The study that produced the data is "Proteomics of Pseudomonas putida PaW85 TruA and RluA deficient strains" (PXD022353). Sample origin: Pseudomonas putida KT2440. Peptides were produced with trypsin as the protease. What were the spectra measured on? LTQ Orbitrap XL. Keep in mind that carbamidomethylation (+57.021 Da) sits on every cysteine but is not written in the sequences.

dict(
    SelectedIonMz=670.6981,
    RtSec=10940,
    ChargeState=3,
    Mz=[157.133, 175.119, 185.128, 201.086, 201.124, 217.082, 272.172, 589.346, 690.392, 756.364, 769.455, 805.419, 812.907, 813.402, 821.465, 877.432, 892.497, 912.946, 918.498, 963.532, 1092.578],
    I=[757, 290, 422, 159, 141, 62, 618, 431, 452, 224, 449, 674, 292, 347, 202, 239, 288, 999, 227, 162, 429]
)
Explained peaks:
y1 +R: 175.119
y2 +P: 272.172
y5 +GFI: 589.346
y6 +T: 690.392
y7 +D: 805.419
y8 +L: 918.498
b8: 821.465
b9 +A: 892.497
b10 +A: 963.532
b11 +E: 1092.578
internal LA-CO: 157.133
internal LA: 185.128
internal AE: 201.086
internal DT: 217.082
Possible peptides: {"ILAHPAFAAAELDTGFIPR": "75%", "IIAHPAFAAAELDTGFIPR": "25%"}
The I/L forms fit the peaks equally well.
Measured neutral mass: 2009.072 Da